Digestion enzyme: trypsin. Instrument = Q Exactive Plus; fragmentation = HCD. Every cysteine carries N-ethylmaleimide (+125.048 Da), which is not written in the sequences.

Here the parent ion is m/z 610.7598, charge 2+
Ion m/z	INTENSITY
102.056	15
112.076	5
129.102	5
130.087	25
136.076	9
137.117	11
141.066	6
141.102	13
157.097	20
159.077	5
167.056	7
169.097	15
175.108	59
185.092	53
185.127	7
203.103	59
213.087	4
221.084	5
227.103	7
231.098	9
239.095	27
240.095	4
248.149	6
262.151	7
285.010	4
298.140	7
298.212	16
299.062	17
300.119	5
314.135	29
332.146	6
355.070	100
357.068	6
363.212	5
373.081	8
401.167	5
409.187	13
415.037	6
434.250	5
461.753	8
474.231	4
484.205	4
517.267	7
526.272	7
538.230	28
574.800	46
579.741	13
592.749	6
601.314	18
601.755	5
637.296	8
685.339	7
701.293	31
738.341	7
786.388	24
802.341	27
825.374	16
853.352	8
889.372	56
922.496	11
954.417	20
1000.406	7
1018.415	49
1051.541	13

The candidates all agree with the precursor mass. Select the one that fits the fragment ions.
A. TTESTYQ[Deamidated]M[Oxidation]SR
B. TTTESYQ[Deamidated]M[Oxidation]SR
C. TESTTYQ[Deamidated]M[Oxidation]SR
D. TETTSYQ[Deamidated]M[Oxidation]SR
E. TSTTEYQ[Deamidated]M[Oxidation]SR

A, that is, TTESTYQ[Deamidated]M[Oxidation]SR.

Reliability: high
Peak annotations: Imm-E 102.056; Imm-Y 136.076; a2 175.108; b2-H2O 185.092; b2 203.103; int. TE-H2O 213.087; int. TE 231.098; y2 262.151; b3-H2O 314.135; b3 332.146; b4-H2O 401.167; y3 409.187; y4-CH4SO 474.231; y4 538.230; p-H2O 2+ 601.755; y5-CH4SO 637.296; y5 701.293; y6-CH4SO 738.341; y6 802.341; y7-CH4SO 825.374; y7 889.372; y8-CH4SO 954.417; y8-H2O 1000.406; y8 1018.415